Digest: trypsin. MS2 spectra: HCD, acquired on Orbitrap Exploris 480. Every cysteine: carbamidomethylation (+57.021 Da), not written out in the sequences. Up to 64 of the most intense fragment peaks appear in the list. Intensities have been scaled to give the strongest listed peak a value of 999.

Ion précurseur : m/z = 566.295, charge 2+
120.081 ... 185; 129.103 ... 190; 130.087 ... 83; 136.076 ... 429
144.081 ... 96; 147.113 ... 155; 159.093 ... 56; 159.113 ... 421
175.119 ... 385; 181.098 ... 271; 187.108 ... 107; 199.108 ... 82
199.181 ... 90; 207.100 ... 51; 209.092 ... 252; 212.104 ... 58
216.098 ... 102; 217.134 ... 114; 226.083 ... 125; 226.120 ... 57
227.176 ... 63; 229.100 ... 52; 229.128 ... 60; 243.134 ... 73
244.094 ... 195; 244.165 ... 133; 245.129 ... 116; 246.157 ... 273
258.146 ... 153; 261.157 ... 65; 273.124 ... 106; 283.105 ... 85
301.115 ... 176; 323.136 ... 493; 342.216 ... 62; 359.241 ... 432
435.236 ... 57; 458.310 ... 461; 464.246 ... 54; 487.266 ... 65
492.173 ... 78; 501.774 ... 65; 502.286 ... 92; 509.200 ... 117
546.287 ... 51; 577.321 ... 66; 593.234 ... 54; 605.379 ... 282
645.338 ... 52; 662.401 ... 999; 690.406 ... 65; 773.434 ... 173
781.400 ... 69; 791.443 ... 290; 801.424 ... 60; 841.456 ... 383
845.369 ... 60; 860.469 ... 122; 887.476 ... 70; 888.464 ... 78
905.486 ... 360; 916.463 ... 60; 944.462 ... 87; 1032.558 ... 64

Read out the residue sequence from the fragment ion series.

For the precursor at m/z 566.295 in charge state 2+, the neutral mass is 1130.575 Da.

y ions: C-terminus first, starting mass water plus a proton (19.018):
y1 175.119: +156.101 = R
y2 246.157: +71.038 = A
y3 359.241: +113.084 = L/I
y4 458.310: +99.069 = V
y5 605.379: +147.069 = F
y6 662.401: +57.022 = G
y7 791.443: +129.042 = E
y8 905.486: +114.043 = N
What remains between the final y ion and the whole peptide (MH+)? 226.10 = a gap consistent with E + P

These singly charged ions give only part of the sequence: [226.10 Da]NEGFVLAR. Mass does not tell L from I, so L stands for either.

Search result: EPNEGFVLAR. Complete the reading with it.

The gap of 226.10 is EP, calculated 226.095.
Its calculated mass is 1130.572 Da, and the precursor gives 1130.575.

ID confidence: secure
Interpreted peaks:
- imm. F, 120.08
- y1, 175.12
- a2, 199.11
- b2-H2O, 209.09
- PN internal, 212.10
- NE-CO internal, 216.10
- NE-H2O internal, 226.08
- y2-NH3, 229.13
- NE internal, 244.09
- y2, 246.16
- NEG-H2O internal, 283.11
- NEG internal, 301.12
- b3-H2O, 323.14
- y3-NH3, 342.22
- y3, 359.24
- y4, 458.31
- y9++, 501.77
- b5-H2O, 509.20
- y5, 605.38
- y6, 662.40
- y7-H2O, 773.43
- y7, 791.44
- y8-H2O, 887.48
- y8-NH3, 888.46
- y8, 905.49